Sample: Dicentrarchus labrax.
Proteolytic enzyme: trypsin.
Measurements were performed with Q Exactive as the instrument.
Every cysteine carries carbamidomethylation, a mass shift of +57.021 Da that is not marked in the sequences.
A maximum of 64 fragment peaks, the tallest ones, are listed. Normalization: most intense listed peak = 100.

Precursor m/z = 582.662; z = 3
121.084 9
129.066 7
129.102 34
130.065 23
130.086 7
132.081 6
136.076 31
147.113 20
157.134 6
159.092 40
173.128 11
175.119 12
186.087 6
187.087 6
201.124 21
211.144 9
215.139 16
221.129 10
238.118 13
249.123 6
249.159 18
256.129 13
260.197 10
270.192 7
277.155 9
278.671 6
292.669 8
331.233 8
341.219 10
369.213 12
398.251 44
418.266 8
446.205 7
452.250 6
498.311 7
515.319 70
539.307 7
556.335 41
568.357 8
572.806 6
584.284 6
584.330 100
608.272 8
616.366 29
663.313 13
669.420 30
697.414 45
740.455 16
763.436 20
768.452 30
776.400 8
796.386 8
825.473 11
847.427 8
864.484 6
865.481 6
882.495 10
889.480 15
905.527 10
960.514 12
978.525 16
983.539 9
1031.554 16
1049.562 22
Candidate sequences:
1. RLQWIAGGTFTPSALK (99%)
Modifications: none; Chemical formula: C81H128N22O21; Theoretical neutral mass: 1744.9624 Da; Backbone bonds with an ion: 14 of 15; Protein match: Collagen alpha-2(VI) chain (LOC127365708, A0A8C4HKA0); Residues: 706-721; Measured neutral mass: 1744.964 Da; Residues whose order the peaks leave open: R1-L2
What each peak is: 147.113 = y1, 260.197 = y2, 331.233 = y3, 418.266 = y4, 515.319 = y5, 616.366 = y6, 763.436 = y7, 864.484 = y8, 978.525 = y10, 1049.562 = y11, 270.192 = b2, 398.251 = b3, 584.330 = b4, 292.669 = b4^2, 697.414 = b5, 768.452 = b6, 825.473 = b7, 882.495 = b8, 983.539 = b9, 129.102 = y1-H2O, 130.086 = y1-NH3, 201.124 = y4-NH3^2, 249.159 = y5-H2O^2, 452.250 = y9-H2O^2, 960.514 = y10-H2O, 1031.554 = y11-H2O, 556.335 = a4, 669.420 = a5, 740.455 = a6, 129.066 = internal-AG, 186.087 = internal-AGG, 221.129 = internal-TF-CO, 238.118 = internal-PSA-H2O, 249.123 = internal-TF, 256.129 = internal-PSA, 369.213 = internal-PSAL, 159.092 = immonium W, 865.481 = y8 iso1